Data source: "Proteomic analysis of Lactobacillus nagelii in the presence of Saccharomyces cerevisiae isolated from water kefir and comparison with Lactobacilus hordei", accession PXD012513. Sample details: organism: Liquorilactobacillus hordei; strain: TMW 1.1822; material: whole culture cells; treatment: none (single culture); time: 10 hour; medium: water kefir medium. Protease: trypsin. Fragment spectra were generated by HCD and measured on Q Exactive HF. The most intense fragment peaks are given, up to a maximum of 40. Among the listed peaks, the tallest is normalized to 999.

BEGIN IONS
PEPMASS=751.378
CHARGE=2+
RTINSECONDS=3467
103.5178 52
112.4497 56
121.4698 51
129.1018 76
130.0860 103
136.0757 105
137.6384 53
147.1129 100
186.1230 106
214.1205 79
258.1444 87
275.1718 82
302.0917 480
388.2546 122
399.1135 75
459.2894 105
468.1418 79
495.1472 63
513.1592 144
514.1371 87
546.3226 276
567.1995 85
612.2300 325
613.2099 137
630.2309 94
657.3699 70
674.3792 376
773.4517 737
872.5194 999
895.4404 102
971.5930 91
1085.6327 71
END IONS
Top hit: EDGDNVVVQSALQK
Assignment confidence: confident
Close rivals: none found
Mods: none; Molecular formula: C62H104N18O25; Intensity explained: 78%; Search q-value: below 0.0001; Protein: Large ribosomal subunit protein bL17 (rplQ, A0A3S6QM53); Location: 75-88; Protein's organism: Liquorilactobacillus hordei; Residues whose order the peaks leave open: E1-D4
Peak identities: 872.5194 [y8] | 773.4517 [y7] | 674.3792 [y6] | 612.2300 [b6-H2O] | 546.3226 [y5] | 513.1592 [b5-H2O] | 613.2099 [b6-NH3] | 388.2546 [y3] | 186.1230 [NV-CO internal] | 459.2894 [y4] | 130.0860 [y1-NH3] | 147.1129 [y1] | 630.2309 [b6] | 971.5930 [y9] | 258.1444 [y2-NH3] | 514.1371 [b5-NH3] | 275.1718 [y2] | 214.1205 [NV internal] | 129.1018 [y1-H2O] | 399.1135 [b4-H2O] | 1085.6327 [y10]